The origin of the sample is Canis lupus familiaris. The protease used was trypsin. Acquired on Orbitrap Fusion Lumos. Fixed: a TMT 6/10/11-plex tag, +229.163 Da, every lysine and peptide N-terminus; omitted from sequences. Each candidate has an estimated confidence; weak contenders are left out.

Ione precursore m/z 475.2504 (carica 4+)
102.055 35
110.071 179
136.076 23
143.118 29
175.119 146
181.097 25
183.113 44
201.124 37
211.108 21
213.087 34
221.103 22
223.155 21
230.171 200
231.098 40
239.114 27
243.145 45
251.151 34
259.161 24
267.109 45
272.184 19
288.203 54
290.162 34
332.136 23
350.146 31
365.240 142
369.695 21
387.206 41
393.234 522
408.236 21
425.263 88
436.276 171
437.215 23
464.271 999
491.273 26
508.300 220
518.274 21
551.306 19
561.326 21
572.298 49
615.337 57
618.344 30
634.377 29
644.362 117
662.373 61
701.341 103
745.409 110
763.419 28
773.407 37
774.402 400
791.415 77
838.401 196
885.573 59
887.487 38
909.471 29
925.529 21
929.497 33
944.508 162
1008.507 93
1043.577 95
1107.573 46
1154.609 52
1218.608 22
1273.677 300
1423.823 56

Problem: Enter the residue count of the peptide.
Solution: Length: 14 residues.

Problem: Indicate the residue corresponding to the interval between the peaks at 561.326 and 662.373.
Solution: The observed gap, 101.047, agrees with the residue mass of threonine (T), 101.048.

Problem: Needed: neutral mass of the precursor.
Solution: Multiplying (m/z − 1.00728) by 4 gives a neutral mass of 1896.972 Da.

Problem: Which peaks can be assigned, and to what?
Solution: 102.055 [immonium E], 110.071 [immonium H], 136.076 [immonium Y], 175.119 [y_1], 213.087 [int. TE-H2O], 223.155 [int. LH-CO], 230.171 [tag ion], 231.098 [int. TE], 239.114 [int. HE-CO], 251.151 [int. LH], 267.109 [int. HE], 288.203 [y_2], 365.240 [a_1], 393.234 [b_1], 408.236 [y_3-NH3], 425.263 [y_3], 436.276 [a_2], 437.215 [int. GLHE], 464.271 [b_2], 508.300 [y_4-CH4SO], 561.326 [b_3], 572.298 [y_4], 634.377 [a_4], 644.362 [b_4-H2O], 662.373 [b_4], 701.341 [y_5], 763.419 [a_5], 773.407 [b_5-H2O], 774.402 [y_6-CH4SO], 791.415 [b_5], 838.401 [y_6], 887.487 [y_7-CH4SO], 929.497 [b_7-H2O], 944.508 [y_8-CH4SO], 1008.507 [y_8], 1043.577 [y_9-CH4SO], 1107.573 [y_9], 1218.608 [y_10-H2O]

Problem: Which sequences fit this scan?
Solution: YAPTEVGLHEM[+15.9949]HIR
Confidence: firm

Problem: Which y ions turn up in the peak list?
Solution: y1, y2, y3, y4, y5, y6, y8 and y9.

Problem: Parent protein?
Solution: Filamin B (FLNB, A0A8C0PEU4), residues 1819 to 1832.